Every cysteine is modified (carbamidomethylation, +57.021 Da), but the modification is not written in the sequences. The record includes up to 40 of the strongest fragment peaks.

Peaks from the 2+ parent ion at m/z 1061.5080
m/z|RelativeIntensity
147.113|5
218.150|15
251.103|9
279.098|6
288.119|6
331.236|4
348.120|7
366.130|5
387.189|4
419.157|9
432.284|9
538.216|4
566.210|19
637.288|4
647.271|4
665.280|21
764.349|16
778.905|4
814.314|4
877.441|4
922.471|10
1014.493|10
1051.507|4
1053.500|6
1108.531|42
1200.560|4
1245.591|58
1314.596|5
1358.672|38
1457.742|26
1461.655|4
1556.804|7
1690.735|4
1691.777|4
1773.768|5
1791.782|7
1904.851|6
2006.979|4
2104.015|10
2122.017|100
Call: DYSAEVVLHGENFNDTIAK, probability 99%
Mods: none
Formula: C93H140N24O33
Theoretical neutral mass: 2121.0015 Da
Matched intensity: 97%
Bonds covered: 16 of 18
Order not fixed by the main ion series: A4-E5, N14-D15
Peak identities: [(147.113, "y(1)"), (218.150, "y(2)"), (251.103, "a(2)"), (279.098, "b(2)"), (288.119, "internal SAE"), (331.236, "y(3)"), (348.120, "b(3)-H2O"), (366.130, "b(3)"), (387.189, "internal SAEV"), (419.157, "b(4)-H2O"), (432.284, "y(4)"), (538.216, "a(5)"), (566.210, "b(5)"), (637.288, "a(6)"), (647.271, "b(6)-H2O"), (665.280, "b(6)"), (764.349, "b(7)"), (778.905, "y(14)^2"), (877.441, "b(8)"), (922.471, "y(8)"), (1014.493, "b(9)"), (1051.507, "y(9)"), (1053.500, "b(10)-H2O"), (1108.531, "y(10)"), (1200.560, "b(11)"), (1245.591, "y(11)"), (1314.596, "b(12)"), (1358.672, "y(12)"), (1457.742, "y(13)"), (1461.655, "b(13)"), (1556.804, "y(14)"), (1690.735, "b(15)"), (1773.768, "b(16)-H2O"), (1791.782, "b(16)"), (1904.851, "b(17)"), (2006.979, "y(18)"), (2122.017, "precursor")]

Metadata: Origin (species): Enterobacter cloacae. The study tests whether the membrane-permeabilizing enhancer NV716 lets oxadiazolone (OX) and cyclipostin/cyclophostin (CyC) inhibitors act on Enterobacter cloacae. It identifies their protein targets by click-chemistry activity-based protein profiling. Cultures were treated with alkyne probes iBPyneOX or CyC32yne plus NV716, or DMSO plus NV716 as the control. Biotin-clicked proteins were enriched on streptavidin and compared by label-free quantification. Conditions of this sample: strain: ATCC 23355; material: cell lysate; extract: streptavidin enrichment of click-labelled proteins. Peptides were produced with trypsin as the protease. Spectra were acquired on Q Exactive Plus. Peaks come from MaxQuant's processed lists, in which most multiply charged fragments are given as 1+.